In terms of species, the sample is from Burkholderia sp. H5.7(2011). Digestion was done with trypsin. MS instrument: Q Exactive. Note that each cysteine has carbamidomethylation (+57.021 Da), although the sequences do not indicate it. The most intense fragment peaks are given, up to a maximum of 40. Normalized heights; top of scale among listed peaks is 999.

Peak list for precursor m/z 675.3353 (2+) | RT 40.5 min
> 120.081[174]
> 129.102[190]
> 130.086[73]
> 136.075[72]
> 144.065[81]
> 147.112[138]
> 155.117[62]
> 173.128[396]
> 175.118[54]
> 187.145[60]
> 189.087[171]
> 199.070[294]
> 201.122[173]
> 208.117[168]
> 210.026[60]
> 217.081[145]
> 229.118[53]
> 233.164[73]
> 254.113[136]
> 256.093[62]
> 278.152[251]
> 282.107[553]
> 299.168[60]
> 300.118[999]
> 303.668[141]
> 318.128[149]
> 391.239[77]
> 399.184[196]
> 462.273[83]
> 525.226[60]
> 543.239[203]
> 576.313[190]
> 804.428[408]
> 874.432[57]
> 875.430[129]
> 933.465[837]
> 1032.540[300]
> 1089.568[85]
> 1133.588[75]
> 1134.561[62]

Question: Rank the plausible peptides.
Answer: DTTVEEVNAIMK 0.99

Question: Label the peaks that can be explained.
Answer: y1+ (147.112), y2+ (278.152), y3+ (391.239), y4+ (462.273), y5+ (576.313), y7+ (804.428), y8+ (933.465), y9+ (1032.540), y10+ (1133.588), b2+ (217.081), b3+ (318.128), y1-H2O+ (129.102), y1-NH3+ (130.086), b2-H2O+ (199.070), b3-H2O+ (300.118), b4-H2O+ (399.184), a2+ (189.087), int(TV-CO) (173.128), int(TV) (201.122), int(VE) (229.118), int(NAI) (299.168)

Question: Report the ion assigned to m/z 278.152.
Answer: It is y2+ at m/z 278.152: the last 2 residues (MK), charge 1+.

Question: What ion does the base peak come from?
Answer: At m/z 300.118 the ion is b3-H2O+, which denotes the first 3 residues (DTT), charge 1+ after loss of water.

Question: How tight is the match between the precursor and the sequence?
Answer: Theoretical m/z = 675.3345, thus error = +1.2 ppm.

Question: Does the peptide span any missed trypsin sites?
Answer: None.